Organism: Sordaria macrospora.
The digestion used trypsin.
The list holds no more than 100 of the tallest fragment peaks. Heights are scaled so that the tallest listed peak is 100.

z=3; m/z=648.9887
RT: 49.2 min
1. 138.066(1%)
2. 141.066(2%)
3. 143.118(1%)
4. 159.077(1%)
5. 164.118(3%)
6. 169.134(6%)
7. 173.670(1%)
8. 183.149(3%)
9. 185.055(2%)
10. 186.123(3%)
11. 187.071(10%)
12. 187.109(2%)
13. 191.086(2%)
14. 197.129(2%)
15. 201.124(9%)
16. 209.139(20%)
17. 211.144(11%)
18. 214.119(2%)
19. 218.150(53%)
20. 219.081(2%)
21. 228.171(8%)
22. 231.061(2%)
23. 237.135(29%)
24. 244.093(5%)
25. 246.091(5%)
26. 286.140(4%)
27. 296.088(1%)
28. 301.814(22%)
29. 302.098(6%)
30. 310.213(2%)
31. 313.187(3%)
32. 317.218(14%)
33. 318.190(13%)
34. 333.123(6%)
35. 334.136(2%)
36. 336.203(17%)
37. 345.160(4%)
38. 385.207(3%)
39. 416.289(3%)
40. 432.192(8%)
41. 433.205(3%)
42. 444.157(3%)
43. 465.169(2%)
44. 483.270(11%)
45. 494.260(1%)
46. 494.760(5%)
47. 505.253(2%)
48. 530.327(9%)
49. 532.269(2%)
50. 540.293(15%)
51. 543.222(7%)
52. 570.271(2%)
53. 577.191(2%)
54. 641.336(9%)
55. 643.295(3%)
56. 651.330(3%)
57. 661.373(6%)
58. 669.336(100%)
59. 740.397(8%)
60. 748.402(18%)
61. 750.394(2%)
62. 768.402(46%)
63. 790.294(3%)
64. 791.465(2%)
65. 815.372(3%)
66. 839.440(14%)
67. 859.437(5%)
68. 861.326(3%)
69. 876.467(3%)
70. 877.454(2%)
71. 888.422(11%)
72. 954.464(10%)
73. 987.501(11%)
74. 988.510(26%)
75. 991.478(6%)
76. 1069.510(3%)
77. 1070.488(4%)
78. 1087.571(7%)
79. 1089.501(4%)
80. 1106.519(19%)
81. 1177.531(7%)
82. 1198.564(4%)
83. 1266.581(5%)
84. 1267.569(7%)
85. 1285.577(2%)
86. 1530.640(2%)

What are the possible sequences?
HVVFGEVADDQSMNVVKA
Conf.: near certain, 99%

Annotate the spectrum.
int. GE-CO = 159.077, int. NV-CO = 186.123, int. GE = 187.071, int. SM-CO = 191.086, y2-NH3 = 201.124, a2 = 209.139, int. NV = 214.119, y2 = 218.150, int. SM = 219.081, int. VK = 228.171, int. DD = 231.061, b2 = 237.135, int. DQ = 244.093, int. MN = 246.091, int. GEV = 286.140, int. ADD = 302.098, int. NVV = 313.187, y3 = 317.218, b3-H2O = 318.190, int. SMN = 333.123, b3 = 336.203, int. MNV = 345.160, y4 = 416.289, int. SMNV = 432.192, int. VFGE = 433.205, b4 = 483.270, y5 = 530.327, b5 = 540.293, a6 = 641.336, b6-H2O = 651.330, y6 = 661.373, b6 = 669.336, y7 = 748.402, b7-H2O = 750.394, b7 = 768.402, b8 = 839.440, y8-NH3 = 859.437, y8 = 876.467, b9 = 954.464, y9 = 991.478, b10 = 1069.510, y10-NH3 = 1089.501, y10 = 1106.519, y11 = 1177.531, b12-H2O = 1266.581, b12-NH3 = 1267.569

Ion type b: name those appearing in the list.
b2, b3, b4, b5, b6, b7, b8, b9 and b10.

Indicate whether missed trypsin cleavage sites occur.
Yes: after K17 (1 in all).

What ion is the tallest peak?
m/z 669.336 is labelled b6, which refers to the first 6 residues (HVVFGE), charge 1+.

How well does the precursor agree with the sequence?
The calculated m/z equals 648.9876; accordingly, the error equals +1.6 ppm.